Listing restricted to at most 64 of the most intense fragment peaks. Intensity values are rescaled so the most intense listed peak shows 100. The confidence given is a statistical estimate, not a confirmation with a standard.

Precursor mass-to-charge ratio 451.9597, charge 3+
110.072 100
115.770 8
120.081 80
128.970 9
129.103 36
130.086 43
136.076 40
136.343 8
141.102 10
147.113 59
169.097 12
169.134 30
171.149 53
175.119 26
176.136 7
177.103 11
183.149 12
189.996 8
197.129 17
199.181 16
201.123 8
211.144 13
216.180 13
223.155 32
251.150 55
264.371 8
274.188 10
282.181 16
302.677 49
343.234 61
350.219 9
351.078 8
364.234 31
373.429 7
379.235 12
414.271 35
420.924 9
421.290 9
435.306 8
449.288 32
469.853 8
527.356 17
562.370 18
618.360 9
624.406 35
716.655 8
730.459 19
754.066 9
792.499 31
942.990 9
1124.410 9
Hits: {"VVLHLPAPLAPVK": "confident"}
Calculated mass: 1352.8544 Da
Error: +2.1 ppm
Intensity explained: 67%
Bonds covered: 7 of 12
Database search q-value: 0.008
Identified fragments:
imm(H): 110.072
y3: 343.234
y1: 147.113
int. LH: 251.150
a2: 171.149
y1-NH3: 130.086
y1-H2O: 129.103
y6: 624.406
y4: 414.271
int. LH-CO: 223.155
b4: 449.288
int. LHL: 364.234
y8: 792.499
int. PV-CO: 169.134
b7: 730.459
b5: 562.370
y5: 527.356
int. PV: 197.129
int. LPA: 282.181
int. LP: 211.144
int. PA: 169.097
int. LPAP: 379.235
int. LP-CO: 183.149
int. PA-CO: 141.102
int. VLH: 350.219
a4: 421.290

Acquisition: Experimental condition: organism: mouse gut metagenome; material: faeces. Proteolysis was carried out with trypsin. The instrument in this experiment was Q Exactive HF; ions were fragmented by HCD.